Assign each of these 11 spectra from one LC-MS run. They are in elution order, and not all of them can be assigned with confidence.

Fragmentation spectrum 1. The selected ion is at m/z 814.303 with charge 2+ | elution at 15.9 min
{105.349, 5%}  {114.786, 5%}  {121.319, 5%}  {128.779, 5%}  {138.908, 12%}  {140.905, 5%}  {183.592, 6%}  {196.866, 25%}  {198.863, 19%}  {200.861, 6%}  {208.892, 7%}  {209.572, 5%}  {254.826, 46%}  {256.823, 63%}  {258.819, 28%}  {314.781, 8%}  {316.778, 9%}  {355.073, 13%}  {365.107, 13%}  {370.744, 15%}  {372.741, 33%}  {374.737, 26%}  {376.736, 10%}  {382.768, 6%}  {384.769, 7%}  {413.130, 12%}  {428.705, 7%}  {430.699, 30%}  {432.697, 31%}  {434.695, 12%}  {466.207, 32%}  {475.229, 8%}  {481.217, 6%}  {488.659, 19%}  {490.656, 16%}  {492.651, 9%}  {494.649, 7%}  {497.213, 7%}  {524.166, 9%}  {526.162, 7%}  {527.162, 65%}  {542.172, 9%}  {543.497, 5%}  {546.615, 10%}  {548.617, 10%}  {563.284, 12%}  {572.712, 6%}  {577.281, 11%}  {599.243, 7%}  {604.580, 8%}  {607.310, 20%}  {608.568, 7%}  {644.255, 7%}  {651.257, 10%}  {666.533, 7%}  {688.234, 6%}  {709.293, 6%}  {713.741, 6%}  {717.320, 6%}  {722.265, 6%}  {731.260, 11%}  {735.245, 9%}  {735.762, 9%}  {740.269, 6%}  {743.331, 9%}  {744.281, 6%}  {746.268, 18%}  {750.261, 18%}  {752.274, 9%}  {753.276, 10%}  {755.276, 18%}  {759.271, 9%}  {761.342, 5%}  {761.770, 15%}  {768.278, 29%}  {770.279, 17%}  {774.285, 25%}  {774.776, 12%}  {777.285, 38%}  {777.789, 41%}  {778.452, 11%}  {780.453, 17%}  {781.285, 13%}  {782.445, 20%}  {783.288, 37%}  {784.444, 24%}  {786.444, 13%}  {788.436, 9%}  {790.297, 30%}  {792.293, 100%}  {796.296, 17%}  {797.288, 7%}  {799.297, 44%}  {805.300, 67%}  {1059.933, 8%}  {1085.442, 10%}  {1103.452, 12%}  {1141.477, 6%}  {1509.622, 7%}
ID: unidentified

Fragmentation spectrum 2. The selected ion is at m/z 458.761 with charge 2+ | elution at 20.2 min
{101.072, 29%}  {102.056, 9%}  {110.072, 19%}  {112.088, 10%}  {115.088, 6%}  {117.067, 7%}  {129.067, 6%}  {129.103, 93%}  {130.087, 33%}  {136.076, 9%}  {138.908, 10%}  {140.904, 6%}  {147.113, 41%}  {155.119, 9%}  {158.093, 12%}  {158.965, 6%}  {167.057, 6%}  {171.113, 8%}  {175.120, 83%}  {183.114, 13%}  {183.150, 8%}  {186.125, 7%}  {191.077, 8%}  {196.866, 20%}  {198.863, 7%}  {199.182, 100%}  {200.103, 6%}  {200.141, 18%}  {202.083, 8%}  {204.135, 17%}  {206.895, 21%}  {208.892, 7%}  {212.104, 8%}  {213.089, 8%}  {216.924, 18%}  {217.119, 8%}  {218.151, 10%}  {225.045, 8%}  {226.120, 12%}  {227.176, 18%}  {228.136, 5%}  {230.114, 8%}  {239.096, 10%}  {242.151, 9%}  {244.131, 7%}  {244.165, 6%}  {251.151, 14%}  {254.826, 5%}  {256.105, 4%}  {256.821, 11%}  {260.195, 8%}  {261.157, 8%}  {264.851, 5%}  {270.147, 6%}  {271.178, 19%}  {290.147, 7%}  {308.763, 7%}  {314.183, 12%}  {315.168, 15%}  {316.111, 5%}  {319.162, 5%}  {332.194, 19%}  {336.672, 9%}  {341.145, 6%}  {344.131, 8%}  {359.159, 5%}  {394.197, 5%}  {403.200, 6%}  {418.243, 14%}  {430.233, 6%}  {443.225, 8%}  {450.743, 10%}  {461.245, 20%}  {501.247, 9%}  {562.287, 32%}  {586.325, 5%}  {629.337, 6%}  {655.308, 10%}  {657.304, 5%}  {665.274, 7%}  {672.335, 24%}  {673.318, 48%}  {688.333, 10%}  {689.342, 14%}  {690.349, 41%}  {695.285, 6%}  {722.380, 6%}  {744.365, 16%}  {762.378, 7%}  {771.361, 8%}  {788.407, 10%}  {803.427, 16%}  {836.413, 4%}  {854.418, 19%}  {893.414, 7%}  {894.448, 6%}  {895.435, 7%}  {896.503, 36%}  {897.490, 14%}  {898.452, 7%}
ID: IIQTEQGK [high, 95%]
Monoisotopic mass: 915.5025 Da | Bond coverage: 6 of 7 | Residues whose order the peaks leave open: T4-E5
Peak labels:
| m/z | ion |
|---|---|
| 101.07 | Imm-Q |
| 102.06 | Imm-E |
| 129.10 | y1-H2O |
| 130.09 | y1-NH3 |
| 147.11 | y1 |
| 186.13 | y2-H2O |
| 199.18 | a2 |
| 204.14 | y2 |
| 227.18 | b2 |
| 314.18 | y3-H2O |
| 315.17 | y3-NH3 |
| 332.19 | y3 |
| 336.67 | y6-H2O++ |
| 341.15 | int(QTE-H2O) |
| 359.16 | int(QTE) |
| 443.23 | y4-H2O |
| 562.29 | y5 |
| 672.34 | y6-H2O |
| 673.32 | y6-NH3 |
| 690.35 | y6 |
| 803.43 | y7 |

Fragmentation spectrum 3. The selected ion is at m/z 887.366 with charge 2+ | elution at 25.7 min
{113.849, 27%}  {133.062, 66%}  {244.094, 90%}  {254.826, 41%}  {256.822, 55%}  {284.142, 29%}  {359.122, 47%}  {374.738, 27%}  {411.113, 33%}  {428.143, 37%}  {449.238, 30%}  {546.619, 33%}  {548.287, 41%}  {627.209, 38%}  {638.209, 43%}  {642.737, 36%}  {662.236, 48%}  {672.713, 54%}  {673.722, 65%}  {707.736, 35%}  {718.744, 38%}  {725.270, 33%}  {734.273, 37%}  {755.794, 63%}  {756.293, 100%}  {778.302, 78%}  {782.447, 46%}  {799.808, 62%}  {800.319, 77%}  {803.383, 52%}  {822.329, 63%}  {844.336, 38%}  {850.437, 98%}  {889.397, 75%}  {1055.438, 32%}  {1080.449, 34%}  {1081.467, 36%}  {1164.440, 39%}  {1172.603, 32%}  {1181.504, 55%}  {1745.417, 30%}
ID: DQDSFTSDNSNNNSTK [high, 90%]
Monoisotopic mass: 1772.7085 Da | Bond coverage: 5 of 15 | Residues whose order the peaks leave open: D1-Q2, S4-F5, S7-N12, N13-K16
Peak labels:
| m/z | ion |
|---|---|
| 244.09 | b2 |
| 359.12 | b3 |
| 428.14 | b4-H2O |
| 449.24 | y4 |
| 1080.45 | y10 |
| 1181.50 | y11 |

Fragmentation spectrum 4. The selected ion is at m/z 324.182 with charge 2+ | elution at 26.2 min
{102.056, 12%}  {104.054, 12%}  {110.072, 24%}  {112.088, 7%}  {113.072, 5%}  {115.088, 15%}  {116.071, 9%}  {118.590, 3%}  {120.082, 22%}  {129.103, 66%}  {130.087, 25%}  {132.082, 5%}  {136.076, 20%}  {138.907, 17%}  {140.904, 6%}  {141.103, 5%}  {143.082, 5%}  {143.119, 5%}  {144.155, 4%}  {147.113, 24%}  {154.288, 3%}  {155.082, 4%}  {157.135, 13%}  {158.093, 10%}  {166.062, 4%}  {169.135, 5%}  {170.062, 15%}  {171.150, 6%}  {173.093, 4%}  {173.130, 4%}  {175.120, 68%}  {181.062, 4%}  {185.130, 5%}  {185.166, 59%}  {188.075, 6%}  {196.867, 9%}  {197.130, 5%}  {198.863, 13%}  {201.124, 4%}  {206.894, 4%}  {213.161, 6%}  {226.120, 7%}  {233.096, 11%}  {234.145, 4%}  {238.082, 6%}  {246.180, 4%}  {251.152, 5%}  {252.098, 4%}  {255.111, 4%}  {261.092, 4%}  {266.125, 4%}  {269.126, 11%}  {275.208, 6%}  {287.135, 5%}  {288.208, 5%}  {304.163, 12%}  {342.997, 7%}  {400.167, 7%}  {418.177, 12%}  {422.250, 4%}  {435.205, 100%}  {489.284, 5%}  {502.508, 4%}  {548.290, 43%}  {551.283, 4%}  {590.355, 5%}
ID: no reliable match

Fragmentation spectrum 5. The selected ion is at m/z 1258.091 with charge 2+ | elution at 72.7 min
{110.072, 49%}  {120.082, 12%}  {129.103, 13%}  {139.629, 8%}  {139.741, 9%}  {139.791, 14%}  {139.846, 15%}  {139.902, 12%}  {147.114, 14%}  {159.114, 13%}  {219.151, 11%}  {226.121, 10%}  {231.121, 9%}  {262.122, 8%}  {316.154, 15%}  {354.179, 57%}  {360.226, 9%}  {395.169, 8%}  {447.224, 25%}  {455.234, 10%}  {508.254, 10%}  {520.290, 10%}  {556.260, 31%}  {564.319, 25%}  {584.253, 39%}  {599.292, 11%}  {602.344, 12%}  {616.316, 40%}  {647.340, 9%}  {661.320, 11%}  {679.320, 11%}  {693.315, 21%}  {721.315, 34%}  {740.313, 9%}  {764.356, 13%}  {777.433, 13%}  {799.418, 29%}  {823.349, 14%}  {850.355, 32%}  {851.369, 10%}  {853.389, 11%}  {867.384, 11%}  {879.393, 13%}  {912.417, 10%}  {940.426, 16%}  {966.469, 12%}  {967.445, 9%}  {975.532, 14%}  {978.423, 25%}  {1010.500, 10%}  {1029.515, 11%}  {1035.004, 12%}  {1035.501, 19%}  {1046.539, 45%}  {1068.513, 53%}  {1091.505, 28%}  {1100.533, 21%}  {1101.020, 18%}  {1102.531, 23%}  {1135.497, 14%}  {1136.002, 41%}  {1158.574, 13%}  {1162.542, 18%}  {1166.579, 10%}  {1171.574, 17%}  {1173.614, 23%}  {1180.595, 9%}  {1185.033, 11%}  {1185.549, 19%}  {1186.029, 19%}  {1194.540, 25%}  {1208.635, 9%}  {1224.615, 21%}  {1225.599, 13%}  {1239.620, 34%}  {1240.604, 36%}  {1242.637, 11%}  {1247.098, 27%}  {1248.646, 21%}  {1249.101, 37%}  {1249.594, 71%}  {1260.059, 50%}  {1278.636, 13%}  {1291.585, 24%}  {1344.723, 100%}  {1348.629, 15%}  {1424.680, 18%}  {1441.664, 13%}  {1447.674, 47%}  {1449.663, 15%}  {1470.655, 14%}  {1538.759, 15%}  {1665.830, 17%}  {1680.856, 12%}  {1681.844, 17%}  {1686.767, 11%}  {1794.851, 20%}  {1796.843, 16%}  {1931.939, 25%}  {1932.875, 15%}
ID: unknown

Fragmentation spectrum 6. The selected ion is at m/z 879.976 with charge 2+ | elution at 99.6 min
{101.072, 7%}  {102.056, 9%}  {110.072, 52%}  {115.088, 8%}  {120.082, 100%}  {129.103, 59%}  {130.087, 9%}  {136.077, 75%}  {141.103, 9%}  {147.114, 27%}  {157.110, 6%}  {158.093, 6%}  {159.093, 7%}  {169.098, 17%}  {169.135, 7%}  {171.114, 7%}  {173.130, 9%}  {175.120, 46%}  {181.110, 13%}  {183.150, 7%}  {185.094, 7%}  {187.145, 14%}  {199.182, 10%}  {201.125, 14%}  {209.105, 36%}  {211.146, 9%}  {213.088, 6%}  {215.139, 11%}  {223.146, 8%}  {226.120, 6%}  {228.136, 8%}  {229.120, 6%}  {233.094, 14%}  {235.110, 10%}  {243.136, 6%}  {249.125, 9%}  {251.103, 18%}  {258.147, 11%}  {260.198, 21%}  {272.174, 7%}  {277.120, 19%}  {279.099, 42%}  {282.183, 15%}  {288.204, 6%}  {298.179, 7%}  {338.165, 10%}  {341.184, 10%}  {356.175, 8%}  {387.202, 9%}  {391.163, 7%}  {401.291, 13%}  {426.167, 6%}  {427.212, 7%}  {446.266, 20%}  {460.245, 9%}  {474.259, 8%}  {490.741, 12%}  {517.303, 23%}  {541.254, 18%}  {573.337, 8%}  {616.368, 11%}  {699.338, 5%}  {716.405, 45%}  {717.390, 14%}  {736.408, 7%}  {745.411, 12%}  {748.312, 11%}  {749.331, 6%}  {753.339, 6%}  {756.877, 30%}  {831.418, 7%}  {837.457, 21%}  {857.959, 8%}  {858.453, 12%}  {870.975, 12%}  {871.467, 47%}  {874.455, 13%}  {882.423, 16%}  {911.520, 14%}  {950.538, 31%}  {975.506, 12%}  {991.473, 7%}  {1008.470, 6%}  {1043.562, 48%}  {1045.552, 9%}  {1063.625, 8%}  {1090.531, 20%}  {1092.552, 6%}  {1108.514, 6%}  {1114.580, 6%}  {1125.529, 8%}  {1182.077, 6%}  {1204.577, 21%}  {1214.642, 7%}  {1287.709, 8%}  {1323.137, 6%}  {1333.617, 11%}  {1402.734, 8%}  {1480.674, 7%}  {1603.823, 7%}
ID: RTETIDVLDAVGSNIR [moderate, 75%] or another sequence or form [very low, 25%]
Peak labels:
| m/z | ion |
|---|---|
| 102.06 | Imm-E |
| 157.11 | y1-H2O |
| 158.09 | y1-NH3 |
| 175.12 | y1 |
| 288.20 | y2 |
| 387.20 | b3 |
| 699.34 | b6-NH3 |
| 716.41 | y7 |
| 870.98 | precursor-H2O++ |
| 871.47 | precursor-NH3++ |
| 1114.58 | b10 |
Probable second peptide in the scan: YDFENDTEEVAGELK, 2+, precursor 879.89. Ions: y1 147.11, y2 260.20, b2 279.10, b3 426.17, y4 446.27, y5 517.30, y6 616.37, y7 745.41, y8 874.46, y9 975.51, y10 1090.53, y11 1204.58, y12 1333.62

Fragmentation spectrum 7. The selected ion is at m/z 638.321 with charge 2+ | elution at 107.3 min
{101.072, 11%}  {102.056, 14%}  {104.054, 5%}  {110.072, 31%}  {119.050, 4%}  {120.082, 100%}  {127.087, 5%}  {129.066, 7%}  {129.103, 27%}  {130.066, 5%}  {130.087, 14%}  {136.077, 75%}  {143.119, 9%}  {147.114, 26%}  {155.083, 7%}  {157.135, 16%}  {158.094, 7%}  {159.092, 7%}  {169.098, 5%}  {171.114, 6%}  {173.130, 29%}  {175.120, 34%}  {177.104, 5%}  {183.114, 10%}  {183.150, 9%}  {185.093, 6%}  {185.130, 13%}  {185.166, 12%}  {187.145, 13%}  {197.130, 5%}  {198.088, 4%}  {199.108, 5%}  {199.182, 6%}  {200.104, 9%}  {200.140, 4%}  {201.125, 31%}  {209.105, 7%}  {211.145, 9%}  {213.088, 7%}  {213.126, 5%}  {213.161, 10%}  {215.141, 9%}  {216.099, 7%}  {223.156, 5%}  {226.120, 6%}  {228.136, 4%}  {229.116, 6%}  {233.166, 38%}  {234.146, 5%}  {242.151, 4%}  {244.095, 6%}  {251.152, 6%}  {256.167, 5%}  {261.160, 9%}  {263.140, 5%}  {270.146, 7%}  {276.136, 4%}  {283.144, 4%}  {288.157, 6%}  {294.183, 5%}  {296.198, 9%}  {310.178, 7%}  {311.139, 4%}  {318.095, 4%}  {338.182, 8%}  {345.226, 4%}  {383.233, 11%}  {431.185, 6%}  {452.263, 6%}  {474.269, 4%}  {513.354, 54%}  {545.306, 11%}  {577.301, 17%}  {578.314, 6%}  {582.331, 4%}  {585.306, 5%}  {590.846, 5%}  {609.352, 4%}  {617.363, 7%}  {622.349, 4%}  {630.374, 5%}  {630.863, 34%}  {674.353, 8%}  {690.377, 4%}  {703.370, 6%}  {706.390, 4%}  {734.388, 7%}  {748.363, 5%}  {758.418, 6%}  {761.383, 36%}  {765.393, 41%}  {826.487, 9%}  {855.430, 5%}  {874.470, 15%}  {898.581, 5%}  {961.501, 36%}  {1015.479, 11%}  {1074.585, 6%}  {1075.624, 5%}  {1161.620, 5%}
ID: FIDDSIFQYK [low, 45%] or another sequence or form [low, 55%]
Peak labels:
| m/z | ion |
|---|---|
| 101.07 | Imm-Q |
| 120.08 | Imm-F |
| 129.10 | y1-H2O |
| 130.09 | y1-NH3 |
| 136.08 | Imm-Y |
| 147.11 | y1 |
| 233.17 | a2 |
| 261.16 | b2 |
| 310.18 | y2 |
| 318.10 | int(DDS) |
| 585.31 | y4 |
| 1015.48 | y8 |

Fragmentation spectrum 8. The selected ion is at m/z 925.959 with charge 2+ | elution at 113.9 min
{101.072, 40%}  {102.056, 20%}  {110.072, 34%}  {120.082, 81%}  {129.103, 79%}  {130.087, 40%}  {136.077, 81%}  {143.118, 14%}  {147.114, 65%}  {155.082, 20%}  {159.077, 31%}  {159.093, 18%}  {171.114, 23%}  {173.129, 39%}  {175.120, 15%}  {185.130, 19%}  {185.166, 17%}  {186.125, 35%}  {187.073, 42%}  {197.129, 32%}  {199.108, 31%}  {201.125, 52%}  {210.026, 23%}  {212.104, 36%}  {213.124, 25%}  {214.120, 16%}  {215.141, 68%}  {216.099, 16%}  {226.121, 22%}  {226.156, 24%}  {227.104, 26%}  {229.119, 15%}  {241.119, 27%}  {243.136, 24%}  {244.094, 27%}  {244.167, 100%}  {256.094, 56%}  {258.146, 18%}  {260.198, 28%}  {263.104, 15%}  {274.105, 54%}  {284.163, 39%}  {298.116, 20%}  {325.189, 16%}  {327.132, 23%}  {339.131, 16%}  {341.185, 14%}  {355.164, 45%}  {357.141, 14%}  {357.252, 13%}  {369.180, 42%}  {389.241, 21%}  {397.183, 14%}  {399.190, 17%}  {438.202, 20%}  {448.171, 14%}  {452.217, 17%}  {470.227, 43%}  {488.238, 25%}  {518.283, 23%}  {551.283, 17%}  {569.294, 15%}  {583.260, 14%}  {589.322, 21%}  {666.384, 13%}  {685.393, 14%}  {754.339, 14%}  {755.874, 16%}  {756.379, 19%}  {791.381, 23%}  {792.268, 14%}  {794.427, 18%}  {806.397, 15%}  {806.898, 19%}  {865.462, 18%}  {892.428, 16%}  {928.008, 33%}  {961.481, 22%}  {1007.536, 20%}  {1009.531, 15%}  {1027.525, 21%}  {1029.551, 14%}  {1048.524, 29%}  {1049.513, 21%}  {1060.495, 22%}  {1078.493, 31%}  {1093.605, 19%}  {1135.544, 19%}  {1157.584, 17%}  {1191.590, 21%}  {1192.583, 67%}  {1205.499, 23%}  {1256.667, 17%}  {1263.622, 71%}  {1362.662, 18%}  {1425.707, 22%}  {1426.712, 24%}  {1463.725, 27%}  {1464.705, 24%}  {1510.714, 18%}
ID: not identified

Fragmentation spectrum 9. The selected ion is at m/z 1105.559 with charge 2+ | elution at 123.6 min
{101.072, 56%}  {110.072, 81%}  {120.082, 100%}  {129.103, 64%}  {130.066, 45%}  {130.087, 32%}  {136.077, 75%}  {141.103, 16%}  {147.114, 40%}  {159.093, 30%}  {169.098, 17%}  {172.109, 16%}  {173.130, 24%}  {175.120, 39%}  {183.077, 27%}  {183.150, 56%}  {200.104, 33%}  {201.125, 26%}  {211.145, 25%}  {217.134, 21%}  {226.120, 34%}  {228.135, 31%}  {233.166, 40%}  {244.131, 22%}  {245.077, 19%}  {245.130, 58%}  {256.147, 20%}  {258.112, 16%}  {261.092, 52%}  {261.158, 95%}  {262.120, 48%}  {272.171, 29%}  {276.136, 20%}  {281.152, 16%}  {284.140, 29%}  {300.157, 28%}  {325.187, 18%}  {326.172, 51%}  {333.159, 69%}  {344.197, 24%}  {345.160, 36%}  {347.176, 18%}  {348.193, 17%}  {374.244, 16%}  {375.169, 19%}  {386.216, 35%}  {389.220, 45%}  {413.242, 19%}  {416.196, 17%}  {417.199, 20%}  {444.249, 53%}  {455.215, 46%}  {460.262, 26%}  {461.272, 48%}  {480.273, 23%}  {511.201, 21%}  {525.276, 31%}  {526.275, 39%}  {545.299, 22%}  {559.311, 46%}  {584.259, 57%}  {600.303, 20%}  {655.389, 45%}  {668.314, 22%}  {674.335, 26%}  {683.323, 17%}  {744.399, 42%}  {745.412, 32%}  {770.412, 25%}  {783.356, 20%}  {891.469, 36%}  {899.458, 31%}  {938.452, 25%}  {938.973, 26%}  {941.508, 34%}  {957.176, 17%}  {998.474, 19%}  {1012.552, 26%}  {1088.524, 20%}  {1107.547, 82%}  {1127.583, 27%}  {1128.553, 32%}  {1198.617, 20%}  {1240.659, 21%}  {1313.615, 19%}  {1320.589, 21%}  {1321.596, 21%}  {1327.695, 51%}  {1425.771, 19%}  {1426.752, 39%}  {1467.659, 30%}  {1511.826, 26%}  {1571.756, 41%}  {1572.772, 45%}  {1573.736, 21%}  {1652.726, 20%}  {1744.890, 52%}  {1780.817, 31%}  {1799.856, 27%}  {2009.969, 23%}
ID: unknown
Several fragments fit a peptide of similar m/z: LFQAVDSHSGYDFPWSLNK, 2+, precursor 1106.03. Ions: y1 147.11, b2 261.16, b3 389.22, y4 461.27, y6 744.40, y7 891.47, y11 1313.62, b12 1320.59, b13 1467.66, y14 1652.73

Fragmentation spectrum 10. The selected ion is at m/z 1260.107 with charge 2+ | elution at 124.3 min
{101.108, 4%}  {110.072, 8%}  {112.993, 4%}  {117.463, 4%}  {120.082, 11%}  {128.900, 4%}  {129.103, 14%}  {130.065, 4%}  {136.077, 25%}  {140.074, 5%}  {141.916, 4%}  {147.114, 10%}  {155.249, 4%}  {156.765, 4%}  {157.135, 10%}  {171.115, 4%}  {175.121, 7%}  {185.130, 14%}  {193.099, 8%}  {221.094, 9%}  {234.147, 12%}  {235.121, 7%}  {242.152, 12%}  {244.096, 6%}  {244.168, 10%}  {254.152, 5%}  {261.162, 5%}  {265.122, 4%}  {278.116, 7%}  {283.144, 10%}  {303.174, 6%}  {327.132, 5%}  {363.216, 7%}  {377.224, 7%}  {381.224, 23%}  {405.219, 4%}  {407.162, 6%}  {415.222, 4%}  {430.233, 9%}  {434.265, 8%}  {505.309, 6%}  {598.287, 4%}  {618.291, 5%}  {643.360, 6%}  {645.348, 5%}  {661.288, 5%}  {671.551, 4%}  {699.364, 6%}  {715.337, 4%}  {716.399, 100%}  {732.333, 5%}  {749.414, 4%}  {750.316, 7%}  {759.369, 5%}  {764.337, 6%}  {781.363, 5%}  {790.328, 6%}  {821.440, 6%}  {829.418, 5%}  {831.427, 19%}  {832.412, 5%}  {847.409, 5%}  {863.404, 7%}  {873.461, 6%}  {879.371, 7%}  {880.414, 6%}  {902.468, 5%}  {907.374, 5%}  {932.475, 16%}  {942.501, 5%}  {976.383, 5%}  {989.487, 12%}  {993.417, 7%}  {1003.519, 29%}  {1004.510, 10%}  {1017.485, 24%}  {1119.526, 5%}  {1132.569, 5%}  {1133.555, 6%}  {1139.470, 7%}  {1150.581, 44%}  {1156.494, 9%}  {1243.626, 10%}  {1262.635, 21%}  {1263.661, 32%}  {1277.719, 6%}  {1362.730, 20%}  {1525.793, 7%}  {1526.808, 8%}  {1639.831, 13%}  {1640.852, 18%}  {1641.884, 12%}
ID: no peptide assigned

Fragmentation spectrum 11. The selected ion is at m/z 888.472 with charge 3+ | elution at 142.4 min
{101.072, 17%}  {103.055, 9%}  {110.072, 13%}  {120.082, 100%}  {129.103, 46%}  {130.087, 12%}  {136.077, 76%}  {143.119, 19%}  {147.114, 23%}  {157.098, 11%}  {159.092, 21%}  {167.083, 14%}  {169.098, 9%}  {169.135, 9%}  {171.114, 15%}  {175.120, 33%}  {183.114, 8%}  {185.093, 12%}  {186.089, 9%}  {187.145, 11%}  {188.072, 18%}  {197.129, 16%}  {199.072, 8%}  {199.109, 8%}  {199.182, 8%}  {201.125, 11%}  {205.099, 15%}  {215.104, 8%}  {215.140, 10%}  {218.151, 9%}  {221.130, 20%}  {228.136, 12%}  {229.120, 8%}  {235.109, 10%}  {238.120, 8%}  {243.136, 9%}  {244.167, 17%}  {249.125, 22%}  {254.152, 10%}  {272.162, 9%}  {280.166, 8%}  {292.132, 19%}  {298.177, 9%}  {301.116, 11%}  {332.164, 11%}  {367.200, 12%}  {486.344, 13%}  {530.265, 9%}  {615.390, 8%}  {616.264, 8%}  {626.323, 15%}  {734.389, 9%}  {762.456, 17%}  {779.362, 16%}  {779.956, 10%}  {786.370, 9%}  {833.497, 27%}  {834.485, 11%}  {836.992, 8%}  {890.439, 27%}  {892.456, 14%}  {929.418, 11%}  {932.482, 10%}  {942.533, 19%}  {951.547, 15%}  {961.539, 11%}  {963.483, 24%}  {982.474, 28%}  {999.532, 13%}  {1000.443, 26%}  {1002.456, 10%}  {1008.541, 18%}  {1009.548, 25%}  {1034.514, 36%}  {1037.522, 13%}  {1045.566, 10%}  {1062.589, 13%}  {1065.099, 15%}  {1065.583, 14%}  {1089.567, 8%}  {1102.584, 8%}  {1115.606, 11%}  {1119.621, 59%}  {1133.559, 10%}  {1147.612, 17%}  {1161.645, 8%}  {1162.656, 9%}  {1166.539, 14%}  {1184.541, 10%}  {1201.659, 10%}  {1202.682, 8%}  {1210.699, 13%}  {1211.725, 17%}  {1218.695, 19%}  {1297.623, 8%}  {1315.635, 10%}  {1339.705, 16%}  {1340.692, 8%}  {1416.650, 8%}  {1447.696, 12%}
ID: none found
Several fragments fit a peptide of similar m/z: TIMHNTSGSAPSLFVGTQAFEVLVR, 3+, precursor 888.13. Ions: y1 175.12, b2 215.14, y6 762.46, b9 929.42, y9 1062.59, y10 1119.62, b12 1184.54, b13 1297.62

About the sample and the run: organism=Candida albicans. Sample details: material: isolated mitochondria; extract: FASP trypsin digest. Protease: trypsin. The mass spectrometer used was LTQ Orbitrap Elite, with HCD as the fragmentation method.